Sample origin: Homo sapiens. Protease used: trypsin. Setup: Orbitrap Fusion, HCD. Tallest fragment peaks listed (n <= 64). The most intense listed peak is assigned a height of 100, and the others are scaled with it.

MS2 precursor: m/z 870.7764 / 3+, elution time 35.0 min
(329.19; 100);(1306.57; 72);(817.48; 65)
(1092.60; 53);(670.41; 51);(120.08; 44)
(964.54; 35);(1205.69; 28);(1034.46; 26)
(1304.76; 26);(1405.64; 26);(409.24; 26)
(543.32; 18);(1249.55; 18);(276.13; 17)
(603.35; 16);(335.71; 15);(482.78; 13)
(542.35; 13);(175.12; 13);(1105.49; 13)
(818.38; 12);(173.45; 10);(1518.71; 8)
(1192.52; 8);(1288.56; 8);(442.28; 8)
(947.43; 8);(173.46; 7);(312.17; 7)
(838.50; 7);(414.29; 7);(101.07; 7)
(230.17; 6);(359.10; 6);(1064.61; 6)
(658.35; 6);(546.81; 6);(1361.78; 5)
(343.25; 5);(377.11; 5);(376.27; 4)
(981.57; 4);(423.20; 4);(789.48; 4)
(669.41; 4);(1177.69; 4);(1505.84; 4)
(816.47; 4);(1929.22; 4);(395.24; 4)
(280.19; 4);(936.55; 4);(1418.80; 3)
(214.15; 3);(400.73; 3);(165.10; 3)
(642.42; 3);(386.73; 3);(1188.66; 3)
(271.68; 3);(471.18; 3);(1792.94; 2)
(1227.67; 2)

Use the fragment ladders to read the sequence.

The 3+ precursor ion, m/z 870.7764, has neutral mass 2609.307 Da.

Stepping through the y ions from the C-terminus, beginning from water plus a proton (19.018):
y1 175.12: +156.10 = R
y3 329.19: +154.07 = possibly G + P
y4 442.28: +113.09 = L/I
y5 543.32: +101.04 = T
y6 658.35: +115.03 = D
y7 818.38: +160.03 = C(+57.02)
y8 947.43: +129.05 = E
y9 1034.46: +87.03 = S
y10 1105.49: +71.03 = A
y11 1192.52: +87.03 = S
y12 1249.55: +57.03 = G
y13 1306.57: +57.02 = G
y14 1405.64: +99.07 = V
y15 1518.71: +113.07 = L/I
End of the y ladder to MH+: 1091.60 = a gap (residues unknown)

b series, read from the N-terminus, beginning at a proton (1.007):
b1 343.25: +342.24 = L/I with the terminal +229.16
b2 414.29: +71.04 = A
b3 542.35: +128.06 = Q
b4 670.41: +128.06 = Q
b5 817.48: +147.07 = F
b6 964.54: +147.06 = F
b7 1092.60: +128.06 = Q
b8 1205.69: +113.09 = L/I
b9 1304.76: +99.07 = V
b10 1361.78: +57.02 = G
b11 1418.80: +57.02 = G
b12 1505.84: +87.04 = S
b? 1792.94: +287.10 = a gap (residues unknown)

Putting the steps together: (tmt)-LAQQFFQLVGGSASEC(cam)DTL[154.07]R. This is not a full sequence. Read L as L or I.

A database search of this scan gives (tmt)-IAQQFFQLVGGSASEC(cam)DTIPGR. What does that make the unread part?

154.07 Da is PG, whose residues add up to 154.074.
The whole peptide comes to 2609.311 Da, against 2609.307 measured.

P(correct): 99%
Assigned peaks: {"101.07": "imm. Q", "120.08": "imm. F", "165.10": "y3++", "175.12": "y1", "230.17": "whole tag", "276.13": "int QF", "312.17": "y3-NH3", "329.19": "y3", "343.25": "b1", "359.10": "int SEC(cam)-H2O", "377.11": "int SEC(cam)", "414.29": "b2", "423.20": "int QFF", "442.28": "y4", "542.35": "b3", "543.32": "y5", "642.42": "a4", "658.35": "y6", "670.41": "b4", "789.48": "a5", "817.48": "b5", "818.38": "y7", "936.55": "a6", "947.43": "y8", "964.54": "b6", "1034.46": "y9", "1064.61": "a7", "1092.60": "b7", "1105.49": "y10", "1177.69": "a8", "1188.66": "b8-NH3", "1192.52": "y11", "1205.69": "b8", "1249.55": "y12", "1288.56": "y13-H2O", "1304.76": "b9", "1306.57": "y13", "1361.78": "b10", "1405.64": "y14", "1418.80": "b11", "1505.84": "b12", "1518.71": "y15", "1792.94": "b15"}